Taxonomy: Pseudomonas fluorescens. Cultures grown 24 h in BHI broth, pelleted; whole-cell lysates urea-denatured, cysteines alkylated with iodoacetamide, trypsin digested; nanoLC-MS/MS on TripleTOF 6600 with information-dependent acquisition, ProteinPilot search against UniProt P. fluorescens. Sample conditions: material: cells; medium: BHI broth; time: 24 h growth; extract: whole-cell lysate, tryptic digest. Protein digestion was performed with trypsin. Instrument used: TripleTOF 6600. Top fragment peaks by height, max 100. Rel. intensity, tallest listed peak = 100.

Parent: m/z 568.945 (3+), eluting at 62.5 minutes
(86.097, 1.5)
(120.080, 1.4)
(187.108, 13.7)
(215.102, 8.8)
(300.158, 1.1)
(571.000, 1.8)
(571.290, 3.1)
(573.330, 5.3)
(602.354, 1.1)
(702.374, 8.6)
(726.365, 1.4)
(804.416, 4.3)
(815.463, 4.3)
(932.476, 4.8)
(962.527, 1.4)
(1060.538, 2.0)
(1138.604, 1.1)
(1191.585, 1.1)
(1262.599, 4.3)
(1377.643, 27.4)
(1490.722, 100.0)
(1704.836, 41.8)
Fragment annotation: y5 (602.35); y7 (804.42); y8 (932.48); y9 (1060.54); y10 (1191.59); y11 (1262.60); y12 (1377.64); y13 (1490.72); b2 (215.10); a2 (187.11); imm(L/I) (86.10)
Putative peptide: DVLDAMQQDSGERLK 0.99
Modifications: none; Backbone bonds with an ion: 8 of 14; From protein: Glycerol kinase (glpK, Q3K7I5); Location: 388-402; Protein's organism: Pseudomonas fluorescens; Residues the ladder does not order: D1-V2, D9-S10, G11-K15
Likely interfering peptide: SSFLEGAIGQK [z=2] - y6 (573.33); y7 (702.37); y8 (815.46); y9 (962.53)